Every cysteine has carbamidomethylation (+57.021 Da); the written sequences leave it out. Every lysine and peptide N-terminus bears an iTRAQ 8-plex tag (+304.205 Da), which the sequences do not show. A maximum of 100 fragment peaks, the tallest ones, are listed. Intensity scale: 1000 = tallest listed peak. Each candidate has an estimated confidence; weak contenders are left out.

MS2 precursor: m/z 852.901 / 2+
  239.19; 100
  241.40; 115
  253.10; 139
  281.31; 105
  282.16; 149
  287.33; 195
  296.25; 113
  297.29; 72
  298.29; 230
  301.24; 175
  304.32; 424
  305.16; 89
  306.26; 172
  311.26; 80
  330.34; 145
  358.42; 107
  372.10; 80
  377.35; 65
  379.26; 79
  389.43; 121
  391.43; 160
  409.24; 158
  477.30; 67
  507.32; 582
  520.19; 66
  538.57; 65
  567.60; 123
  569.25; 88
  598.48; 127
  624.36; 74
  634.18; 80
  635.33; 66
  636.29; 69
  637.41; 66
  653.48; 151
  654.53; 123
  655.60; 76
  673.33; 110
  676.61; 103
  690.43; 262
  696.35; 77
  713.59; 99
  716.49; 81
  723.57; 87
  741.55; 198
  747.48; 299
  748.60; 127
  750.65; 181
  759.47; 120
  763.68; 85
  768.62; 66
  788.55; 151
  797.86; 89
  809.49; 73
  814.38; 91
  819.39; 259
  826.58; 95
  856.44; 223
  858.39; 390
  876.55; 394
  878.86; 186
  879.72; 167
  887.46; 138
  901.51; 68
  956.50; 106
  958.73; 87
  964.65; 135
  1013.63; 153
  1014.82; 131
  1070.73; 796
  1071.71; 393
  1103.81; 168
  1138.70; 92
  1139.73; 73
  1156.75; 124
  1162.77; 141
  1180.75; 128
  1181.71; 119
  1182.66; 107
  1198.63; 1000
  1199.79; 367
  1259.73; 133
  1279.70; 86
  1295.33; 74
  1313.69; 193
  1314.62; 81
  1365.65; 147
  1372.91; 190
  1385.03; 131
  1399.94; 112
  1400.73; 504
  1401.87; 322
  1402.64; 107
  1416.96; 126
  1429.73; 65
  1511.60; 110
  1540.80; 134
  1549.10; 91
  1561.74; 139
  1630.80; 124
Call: SDFSDVGGSSEASR - 0.99
Formula: C62[13C]7H109N20[15N]O29
Share of listed intensity explained: 23%
Bonds covered: 7 of 13
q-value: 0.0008
Observed mass: 1703.787 Da
Order not shown by the fragments: F3-S4, G7-S9, S10-E11, A12-R14
Marked peaks: 507.32 b2+, 713.59 a4+, 723.57 b4-H2O+, 741.55 b4+, 750.65 y8+, 856.44 b5+, 964.65 y10+, 1138.70 b9-H2O+, 1139.73 b9-H2O+ iso1, 1156.75 b9+, 1198.63 y12+, 1199.79 y12+ iso1, 1313.69 y13+, 1314.62 y13+ iso1, 1372.91 b11+

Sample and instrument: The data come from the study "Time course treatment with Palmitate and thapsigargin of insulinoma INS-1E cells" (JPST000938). Organism of origin: Rattus rattus. Sample details: material: INS-1E insulinoma cells; strain: INS-1E. Digestion was done with trypsin. Mass spectrometer LTQ Orbitrap Velos, fragmentation CID. Low-resolution MS/MS; allow 0.5 m/z on fragment masses.